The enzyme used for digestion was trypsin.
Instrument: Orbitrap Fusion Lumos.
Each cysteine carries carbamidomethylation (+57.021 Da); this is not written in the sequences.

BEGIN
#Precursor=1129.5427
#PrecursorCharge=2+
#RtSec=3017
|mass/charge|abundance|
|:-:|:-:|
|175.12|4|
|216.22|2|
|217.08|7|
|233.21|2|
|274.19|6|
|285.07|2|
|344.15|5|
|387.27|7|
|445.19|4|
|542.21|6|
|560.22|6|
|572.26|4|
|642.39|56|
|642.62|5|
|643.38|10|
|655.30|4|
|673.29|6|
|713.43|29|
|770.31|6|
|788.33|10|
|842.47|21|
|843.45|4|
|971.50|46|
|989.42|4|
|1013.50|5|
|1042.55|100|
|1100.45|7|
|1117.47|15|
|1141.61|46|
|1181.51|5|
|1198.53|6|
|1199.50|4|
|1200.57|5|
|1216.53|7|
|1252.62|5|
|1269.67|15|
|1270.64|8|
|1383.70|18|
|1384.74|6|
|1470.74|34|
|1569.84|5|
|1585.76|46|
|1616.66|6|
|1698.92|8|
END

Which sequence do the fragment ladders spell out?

Precursor record: m/z 1129.5427 | charge 2+ | neutral mass 2257.071 Da.

Take water plus a proton (19.018) as the start and read the y series from the C-terminus:
y1 175.12: +156.10 = R
y2 274.19: +99.07 = V
y3 387.27: +113.08 = L/I
y? 642.39: +255.12 = a stretch that the mass alone does not identify
y? 713.43: +71.04 = A
y? 842.47: +129.04 = E
y? 971.50: +129.03 = E
y? 1042.55: +71.05 = A
y? 1141.61: +99.06 = V
y? 1269.67: +128.06 = Q
y? 1383.70: +114.03 = N
y? 1470.74: +87.04 = S
y? 1585.76: +115.02 = D
Step from the last y ion to MH+: 672.32 = a stretch that the mass alone does not identify

b ladder, starting at 1.007 for a proton, read from the N-terminus:
b2 217.08: +216.07 = tentatively D + T, or E + S, order unknown
b4 445.19: +228.11 = tentatively D + L/I, or E + V, or M + P, order unknown
b5 560.22: +115.03 = D
b6 673.29: +113.07 = L/I
b7 788.33: +115.04 = D
b? 1117.47: +329.14 = a stretch that the mass alone does not identify
b? 1216.53: +99.06 = V

Partial sequence: (216.07 Da)(228.11 Da)DLDSNQVAEEA(255.12 Da)LVR. L stands for leucine or isoleucine, which have the same mass.

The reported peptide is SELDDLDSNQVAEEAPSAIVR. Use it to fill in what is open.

Gap 216.07 -> SE (216.075)
Gap 228.11 -> LD (228.111)
Gap 255.12 -> PSA (255.122)
The peptide's calculated mass is 2257.071 Da.

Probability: 99%
Interpreted peaks:
- 175.12: y_1
- 217.08: b_2
- 274.19: y_2
- 387.27: y_3
- 445.19: b_4
- 542.21: b_5-H2O
- 560.22: b_5
- 642.39: y_6
- 655.30: b_6-H2O
- 673.29: b_6
- 713.43: y_7
- 770.31: b_7-H2O
- 788.33: b_7
- 842.47: y_8
- 971.50: y_9
- 1042.55: y_10
- 1100.45: b_10-NH3
- 1117.47: b_10
- 1141.61: y_11
- 1198.53: b_11-H2O
- 1199.50: b_11-NH3
- 1216.53: b_11
- 1269.67: y_12
- 1383.70: y_13
- 1470.74: y_14
- 1585.76: y_15
- 1616.66: b_15